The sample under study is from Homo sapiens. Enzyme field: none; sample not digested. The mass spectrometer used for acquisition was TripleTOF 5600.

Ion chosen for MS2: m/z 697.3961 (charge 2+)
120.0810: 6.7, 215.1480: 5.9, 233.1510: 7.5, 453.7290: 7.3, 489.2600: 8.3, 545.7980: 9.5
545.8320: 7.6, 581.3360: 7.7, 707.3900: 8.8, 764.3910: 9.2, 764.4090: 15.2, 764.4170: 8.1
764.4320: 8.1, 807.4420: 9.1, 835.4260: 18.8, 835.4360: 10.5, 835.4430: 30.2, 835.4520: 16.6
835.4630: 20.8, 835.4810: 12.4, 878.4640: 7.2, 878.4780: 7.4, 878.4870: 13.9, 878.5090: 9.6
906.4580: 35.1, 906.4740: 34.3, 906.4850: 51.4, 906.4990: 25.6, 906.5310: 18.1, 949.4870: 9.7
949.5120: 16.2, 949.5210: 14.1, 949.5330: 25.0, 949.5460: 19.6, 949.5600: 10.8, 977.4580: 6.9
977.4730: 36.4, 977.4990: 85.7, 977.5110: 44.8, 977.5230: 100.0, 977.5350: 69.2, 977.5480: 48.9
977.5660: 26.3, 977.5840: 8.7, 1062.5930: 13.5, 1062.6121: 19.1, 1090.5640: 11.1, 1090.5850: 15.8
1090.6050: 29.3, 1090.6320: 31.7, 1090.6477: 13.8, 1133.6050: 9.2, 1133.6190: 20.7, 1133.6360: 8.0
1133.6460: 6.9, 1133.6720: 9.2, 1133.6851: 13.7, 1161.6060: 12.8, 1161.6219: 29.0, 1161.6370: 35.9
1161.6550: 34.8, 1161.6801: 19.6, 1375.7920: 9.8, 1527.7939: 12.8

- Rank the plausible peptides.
  (-17.03)-QPLRSAAGAAALALT 99%

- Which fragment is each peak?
  977.5110 [b(11)] | 1161.6370 [b(13)] | 906.4740 [b(10)] | 835.4430 [b(9)] | 1090.6050 [b(12)] | 1062.6121 [a(12)] | 764.4090 [b(8)] | 949.5210 [a(11)] | 878.4870 [a(10)] | 545.7980 [b(12)++] | 807.4420 [a(9)] | 707.3900 [b(7)] | 489.2600 [b(11)++] | 233.1510 [y(2)] | 1133.6460 [a(13)]

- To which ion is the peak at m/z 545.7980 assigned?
  The signal at m/z 545.7980 is annotated b(12)++: the first 12 residues (QPLRSAAGAAAL), charge 2+.

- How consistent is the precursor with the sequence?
  The calculated value is m/z 697.3935, and the resulting error is +3.7 ppm.

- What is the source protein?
  Tumor necrosis factor ligand superfamily member 9 (TNFSF9, P41273), residues 168 to 182.